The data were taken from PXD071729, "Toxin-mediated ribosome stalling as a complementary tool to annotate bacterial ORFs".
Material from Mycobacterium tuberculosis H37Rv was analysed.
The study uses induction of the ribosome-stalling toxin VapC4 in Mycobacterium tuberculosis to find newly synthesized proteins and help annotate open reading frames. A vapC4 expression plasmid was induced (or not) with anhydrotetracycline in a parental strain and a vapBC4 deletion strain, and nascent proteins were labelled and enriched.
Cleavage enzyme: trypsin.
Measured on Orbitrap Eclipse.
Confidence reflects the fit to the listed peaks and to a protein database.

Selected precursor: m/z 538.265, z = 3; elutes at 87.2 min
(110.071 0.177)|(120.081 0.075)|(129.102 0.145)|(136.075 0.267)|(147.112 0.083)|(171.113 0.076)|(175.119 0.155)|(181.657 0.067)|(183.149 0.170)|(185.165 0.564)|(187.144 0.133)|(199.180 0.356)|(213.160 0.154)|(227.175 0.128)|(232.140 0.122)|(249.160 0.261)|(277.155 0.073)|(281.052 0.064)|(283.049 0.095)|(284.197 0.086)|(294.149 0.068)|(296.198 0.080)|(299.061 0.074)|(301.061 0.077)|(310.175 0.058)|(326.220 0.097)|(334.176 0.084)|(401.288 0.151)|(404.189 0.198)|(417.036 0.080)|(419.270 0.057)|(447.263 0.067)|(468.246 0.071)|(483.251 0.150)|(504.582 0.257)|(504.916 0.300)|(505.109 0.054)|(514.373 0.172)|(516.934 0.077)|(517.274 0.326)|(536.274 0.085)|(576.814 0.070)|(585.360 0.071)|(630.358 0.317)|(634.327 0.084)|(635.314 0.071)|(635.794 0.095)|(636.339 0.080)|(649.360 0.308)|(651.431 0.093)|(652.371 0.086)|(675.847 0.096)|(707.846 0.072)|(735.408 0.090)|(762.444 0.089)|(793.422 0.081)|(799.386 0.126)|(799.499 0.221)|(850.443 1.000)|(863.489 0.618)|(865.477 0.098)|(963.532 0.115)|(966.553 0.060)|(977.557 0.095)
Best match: TPM(ox)DWDAEHILLR
Confidence: 90%
Modifications: oxidation on M3; Theoretical neutral mass: 1611.7715 Da; Explained intensity: 19%; Cleavages seen: 8 of 12; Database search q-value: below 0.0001; Source protein: Trehalase (Rv2402, P71741); Protein positions: 157-169; Organism: Mycobacterium tuberculosis; Residues the ladder does not order: W5-E8
Assigned peaks: 504.916 (y12+++ M+1), 504.582 (y12+++), 110.071 (immonium H), 514.373 (y4), 175.119 (y1), 401.288 (y3), 326.220 (y5++), 675.847 (y11-CH4SO++), 651.431 (y5), 634.327 (y10++), 516.934 (precursor-CH4SO+++), 171.113 (a2), 707.846 (y11++), 576.814 (y9++)
Likely interfering peptide: LLGYLIGDGR/2 at m/z 538.81, with 227.175 (b2), 232.140 (y2), 284.197 (b3), 404.189 (y4), 447.263 (b4), 517.274 (y5), 630.358 (y6), 793.422 (y7), 850.443 (y8), 963.532 (y9)